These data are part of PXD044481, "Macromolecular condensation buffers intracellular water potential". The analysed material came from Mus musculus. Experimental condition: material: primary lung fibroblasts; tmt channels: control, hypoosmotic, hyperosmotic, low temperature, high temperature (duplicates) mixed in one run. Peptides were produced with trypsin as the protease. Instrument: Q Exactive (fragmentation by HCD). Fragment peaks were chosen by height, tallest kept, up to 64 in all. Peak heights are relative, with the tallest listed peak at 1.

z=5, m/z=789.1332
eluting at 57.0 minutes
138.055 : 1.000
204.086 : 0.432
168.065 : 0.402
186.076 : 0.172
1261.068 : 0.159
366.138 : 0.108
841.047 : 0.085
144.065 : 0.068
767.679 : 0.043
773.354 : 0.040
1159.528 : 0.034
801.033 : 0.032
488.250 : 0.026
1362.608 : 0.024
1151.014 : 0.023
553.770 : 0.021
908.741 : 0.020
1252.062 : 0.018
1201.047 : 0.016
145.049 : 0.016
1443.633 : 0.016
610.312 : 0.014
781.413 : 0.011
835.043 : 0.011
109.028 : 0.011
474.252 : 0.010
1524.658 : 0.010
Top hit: [+229.1629]-RHEEGHMLN[+1622.5816]C[+57.0215]TC[+57.0215]FGQGR picked at isotope +1
How sure: 0.90
Other contenders: none close
Share of listed intensity explained: 94% | Bond coverage: 4 of 16 | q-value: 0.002 | From protein: Fibronectin (Fn1, P11276) | Species: Mus musculus | Order taken from the database: R1-E4, G5-H6, N9-R17
Assignments: b(4) = 781.413 | b(6)^2 +GH = 488.250 | b(7)^2 +M = 553.770 | b(8)^2 +L = 610.312 | HexNAc fragment oxonium = 138.055 | HexNAc fragment oxonium = 144.065 | HexNAc-2H2O oxonium = 168.065 | HexNAc-H2O oxonium = 186.076 | HexNAc oxonium = 204.086 | HexHexNAc oxonium = 366.138 | Y0^3 = 773.354 | Y1^3 = 841.047 | Y2^3 = 908.741 | Y0^2 = 1159.528 | Y1^2 = 1261.068 | Y2^2 = 1362.608 | Y3^2 = 1443.633 | Y4^2 = 1524.658